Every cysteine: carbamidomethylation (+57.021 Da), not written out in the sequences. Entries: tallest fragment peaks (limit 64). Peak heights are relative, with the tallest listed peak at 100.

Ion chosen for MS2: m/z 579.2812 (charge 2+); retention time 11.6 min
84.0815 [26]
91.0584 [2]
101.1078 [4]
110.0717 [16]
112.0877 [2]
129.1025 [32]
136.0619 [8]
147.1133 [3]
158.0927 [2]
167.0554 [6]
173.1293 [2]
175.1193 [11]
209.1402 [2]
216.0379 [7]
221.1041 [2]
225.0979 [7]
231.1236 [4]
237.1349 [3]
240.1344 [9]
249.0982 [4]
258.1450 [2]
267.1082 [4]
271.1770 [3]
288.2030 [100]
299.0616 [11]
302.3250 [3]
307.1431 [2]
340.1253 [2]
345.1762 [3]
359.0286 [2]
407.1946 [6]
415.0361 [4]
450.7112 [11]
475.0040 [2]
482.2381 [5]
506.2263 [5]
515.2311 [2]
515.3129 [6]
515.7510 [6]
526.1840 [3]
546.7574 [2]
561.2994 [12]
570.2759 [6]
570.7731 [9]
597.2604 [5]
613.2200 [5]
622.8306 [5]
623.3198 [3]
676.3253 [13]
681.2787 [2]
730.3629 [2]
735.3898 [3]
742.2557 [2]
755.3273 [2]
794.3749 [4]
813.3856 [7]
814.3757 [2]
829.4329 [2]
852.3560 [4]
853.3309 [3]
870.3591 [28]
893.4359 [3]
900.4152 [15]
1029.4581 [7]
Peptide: KESHDSADLR
Confidence: very strong
Molecular formula: C46H76N16O19 | Theoretical neutral mass: 1156.5473 Da | Error: +0.5 ppm | Share of listed intensity explained: 68% | Protein match: 105/110 kDa heat shock protein/ nucleotide-binding domain (QR46_3420, A0A132NRB3) | Location: 745-754 | Species: Giardia duodenalis | Order taken from the database: S6-A7
Peak labels: {"Imm-K-NH3": 84.0815, "a1": 101.1078, "Imm-H": 110.0717, "Imm-R-NH3": 112.0877, "y1-NH3": 158.0927, "y1": 175.1193, "internal-SH": 225.0979, "b2-H2O": 240.1344, "b2": 258.1450, "y2-NH3": 271.1770, "y2": 288.2030, "internal-SHD": 340.1253, "b3": 345.1762, "y7^2": 407.1946, "y8^2": 450.7112, "b4": 482.2381, "y9-H2O^2": 506.2263, "y9^2": 515.2311, "y5": 561.2994, "parent-H2O^2": 570.2759, "parent-NH3^2": 570.7731, "b5": 597.2604, "y6": 676.3253, "b7": 755.3273, "y7": 813.3856, "b8-H2O": 852.3560, "b8-NH3": 853.3309, "b8": 870.3591, "y8": 900.4152, "y9": 1029.4581}

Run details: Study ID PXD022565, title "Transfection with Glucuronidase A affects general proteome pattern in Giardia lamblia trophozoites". Taxonomy: Giardia duodenalis assemblage B. Conditions of this sample: strain: WBC6; material: trophozoites; genotype: wild type (untransfected); medium: modified TYI-S-33. The protease here was trypsin. Precursors were fragmented using HCD; instrument: Q Exactive HF.